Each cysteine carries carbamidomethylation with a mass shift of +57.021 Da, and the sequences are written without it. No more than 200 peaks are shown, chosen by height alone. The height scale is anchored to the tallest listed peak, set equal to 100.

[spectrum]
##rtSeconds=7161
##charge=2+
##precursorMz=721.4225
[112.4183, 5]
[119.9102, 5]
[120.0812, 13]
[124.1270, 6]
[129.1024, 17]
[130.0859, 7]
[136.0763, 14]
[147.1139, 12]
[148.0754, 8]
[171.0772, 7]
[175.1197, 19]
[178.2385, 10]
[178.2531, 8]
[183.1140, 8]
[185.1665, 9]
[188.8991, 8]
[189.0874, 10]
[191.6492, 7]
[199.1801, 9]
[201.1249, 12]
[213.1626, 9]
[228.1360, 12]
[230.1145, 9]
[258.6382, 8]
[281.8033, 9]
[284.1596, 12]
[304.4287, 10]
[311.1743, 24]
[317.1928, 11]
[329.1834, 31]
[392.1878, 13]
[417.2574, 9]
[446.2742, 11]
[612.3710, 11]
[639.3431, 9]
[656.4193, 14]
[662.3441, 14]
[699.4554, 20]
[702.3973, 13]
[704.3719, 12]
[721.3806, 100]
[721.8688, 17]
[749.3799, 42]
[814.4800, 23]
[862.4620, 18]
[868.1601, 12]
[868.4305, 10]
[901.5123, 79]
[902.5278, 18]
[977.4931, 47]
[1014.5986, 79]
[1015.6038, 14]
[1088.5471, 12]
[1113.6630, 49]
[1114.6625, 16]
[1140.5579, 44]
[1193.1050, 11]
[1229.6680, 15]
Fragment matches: 175.1197 = y1 | 317.1928 = y3 | 699.4554 = y7 | 814.4800 = y8 | 901.5123 = y9 | 1014.5986 = y10 | 1113.6630 = y11 | 201.1249 = b2 | 329.1834 = b3 | 183.1140 = b2-H2O | 311.1743 = b3-H2O | 1015.6038 = y10 13C | 1114.6625 = y11 13C
Candidate peptides: {"VTQVLSDALVVAAR": "secure"}
Chemical formula: C63H112N18O20
Intensity explained: 36%
Protein: E3 ubiquitin-protein ligase hecd-1 (hecd-1, V6CLA2)
Protein positions: 2126-2139
Organism: Caenorhabditis elegans
Observed mass: 1440.830 Da
Order not shown by the fragments: V1-T2, A8-V11

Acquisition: In terms of species, the sample is from Caenorhabditis elegans. Cleaved with trypsin. The instrument in this experiment was Orbitrap Fusion Lumos; ions were fragmented by HCD.